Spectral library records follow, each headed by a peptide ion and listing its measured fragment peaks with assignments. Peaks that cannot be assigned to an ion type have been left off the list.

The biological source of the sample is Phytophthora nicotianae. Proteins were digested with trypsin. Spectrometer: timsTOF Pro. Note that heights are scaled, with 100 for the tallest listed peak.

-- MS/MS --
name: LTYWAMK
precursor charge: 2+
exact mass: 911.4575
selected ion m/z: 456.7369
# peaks
187.146, 1.19 [a2]
349.193, 1.95 [y3]
389.167, 1.45 [WAM internal]
451.200, 1.32 [TYW internal]
522.233, 2.87 [TYWA internal]
535.276, 20.54 [y4]
698.335, 100.00 [y5]
781.378, 2.49 [y6-H2O]
799.381, 93.75 [y6]
Est. probability: 95%

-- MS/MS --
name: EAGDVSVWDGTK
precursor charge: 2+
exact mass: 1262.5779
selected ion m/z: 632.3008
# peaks
355.125, 17.69 [b4-H2O]
359.158, 1.73 [GDVS internal]
373.140, 1.64 [b4]
420.217, 3.41 [y4]
454.190, 4.64 [b5-H2O]
472.205, 4.83 [b5]
488.217, 2.08 [SVWD internal]
541.232, 5.08 [b6-H2O]
588.290, 1.63 [y5-H2O]
606.290, 31.62 [y5]
623.788, 5.27 [prec-NH3^2+]
705.362, 30.79 [y6]
774.384, 2.47 [y7-H2O]
792.390, 100.00 [y7]
891.462, 25.44 [y8]
1006.487, 3.91 [y9]
1045.501, 9.49 [y10-H2O]
1063.511, 36.45 [y10]
1134.555, 6.01 [y11]
Est. probability: 99%

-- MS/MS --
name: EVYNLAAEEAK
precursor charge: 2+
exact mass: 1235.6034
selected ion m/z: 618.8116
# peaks
229.120, 4.55 [b2]
278.113, 13.16 [YN internal]
347.193, 8.45 [y3]
374.178, 8.36 [b3-H2O]
392.188, 6.32 [b3]
476.238, 15.58 [y4]
488.218, 19.54 [b4-H2O]
504.756, 4.89 [y9^2+]
506.225, 3.33 [b4]
547.275, 49.05 [y5]
601.301, 32.76 [b5-H2O]
672.340, 10.84 [b6-H2O]
731.396, 59.38 [y7]
828.412, 17.64 [y8-NH3]
845.439, 68.95 [y8]
991.483, 16.09 [y9-NH3]
1008.502, 100.00 [y9]
1019.461, 9.52 [b9]
1107.559, 6.63 [y10]
Est. probability: 99%

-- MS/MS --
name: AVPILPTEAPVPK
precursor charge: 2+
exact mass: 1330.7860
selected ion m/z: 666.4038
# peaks
268.168, 2.13 [b3]
381.248, 3.14 [b4]
440.294, 1.63 [y4]
476.277, 4.45 [y9^2+]
494.335, 2.62 [b5]
741.420, 2.30 [y7]
838.470, 74.85 [y8]
892.502, 1.50 [b9]
951.551, 21.69 [y9]
1064.634, 4.24 [y10]
1143.674, 1.41 [y11-H2O]
1161.688, 100.00 [y11]
Est. probability: 99%